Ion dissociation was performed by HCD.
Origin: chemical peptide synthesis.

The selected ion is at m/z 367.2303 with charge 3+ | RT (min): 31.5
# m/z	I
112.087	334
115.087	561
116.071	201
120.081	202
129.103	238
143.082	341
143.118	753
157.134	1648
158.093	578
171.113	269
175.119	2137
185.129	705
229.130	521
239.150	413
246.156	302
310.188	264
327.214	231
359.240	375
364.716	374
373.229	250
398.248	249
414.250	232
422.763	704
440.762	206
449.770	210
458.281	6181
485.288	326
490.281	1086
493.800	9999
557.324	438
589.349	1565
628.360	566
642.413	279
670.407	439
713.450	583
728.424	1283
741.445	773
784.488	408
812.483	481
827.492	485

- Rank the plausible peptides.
  1) LAAVRVMIAR	99%

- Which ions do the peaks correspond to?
  y_1 (175.119); y_2 (246.156); y_3 (359.240); y_4 (490.281); y_5 (589.349); y_6(2+) (373.229); y_7(2+) (422.763); y_8(2+) (458.281); y_9(2+) (493.800); b_2 (185.129); b_7 (741.445); y_1-17 (158.093); y_2-17 (229.130); y_6-17 (728.424); y_6-17(2+) (364.716); y_7-17 (827.492); y_7-17(2+) (414.250); y_8-17(2+) (449.770); y_9-17(2+) (485.288); a_2 (157.134); a_7 (713.450); internal-AA-28 (115.087); internal-AA (143.082); internal-AV-28 (143.118); internal-AV (171.113); internal-AVR (327.214); immonium R-17 (112.087)

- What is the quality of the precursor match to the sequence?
  Calc. m/z 367.2305, error -0.5 ppm.

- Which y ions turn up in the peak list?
  y1, y2, y3, y4, y5, y6, y7, y8 and y9.

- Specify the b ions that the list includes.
  b2 and b7.

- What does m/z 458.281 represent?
  m/z: 458.281 | Ion: y_8(2+) | Description: the last 8 residues (AVRVMIAR), charge 2+